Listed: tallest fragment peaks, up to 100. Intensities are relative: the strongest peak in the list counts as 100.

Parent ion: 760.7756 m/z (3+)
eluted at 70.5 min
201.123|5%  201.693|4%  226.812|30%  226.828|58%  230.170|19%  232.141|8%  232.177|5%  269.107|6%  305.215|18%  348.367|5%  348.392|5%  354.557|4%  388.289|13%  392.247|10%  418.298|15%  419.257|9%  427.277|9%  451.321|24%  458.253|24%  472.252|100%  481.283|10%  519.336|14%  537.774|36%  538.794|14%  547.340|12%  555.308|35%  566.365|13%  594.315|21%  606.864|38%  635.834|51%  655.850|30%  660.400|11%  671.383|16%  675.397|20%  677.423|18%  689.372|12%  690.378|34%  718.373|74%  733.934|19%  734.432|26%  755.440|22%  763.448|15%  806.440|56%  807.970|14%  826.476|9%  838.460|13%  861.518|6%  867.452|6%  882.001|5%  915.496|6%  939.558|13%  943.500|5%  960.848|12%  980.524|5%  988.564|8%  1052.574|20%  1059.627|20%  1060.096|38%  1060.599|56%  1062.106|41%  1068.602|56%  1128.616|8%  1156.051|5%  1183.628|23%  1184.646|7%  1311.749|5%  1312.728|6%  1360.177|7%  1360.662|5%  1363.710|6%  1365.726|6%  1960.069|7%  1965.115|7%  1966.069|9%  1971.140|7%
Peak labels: [(232.141, "y(2)"), (755.440, "y(7)"), (826.476, "y(8)"), (939.558, "y(9)"), (1068.602, "y(10)"), (1183.628, "y(11)"), (882.001, "y(13) 2+"), (419.257, "b(1)"), (606.864, "b(5) 2+"), (671.383, "b(6) 2+"), (763.448, "b(8) 2+"), (305.215, "cleaved tag")]
Matches:
  [TMTpro]-NVFK[TMTpro]N[Deamidated]EIAPVVVEGR - 0.99
Precursor error: -3.7 ppm; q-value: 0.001; Protein match: Probable acetyl-CoA acetyltransferase (Bd2095, Q6MLB9); Order not shown by the fragments: F3-K4, P9-E13, G14-R15

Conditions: The digest was prepared with trypsin. Data acquired on Orbitrap Fusion Lumos.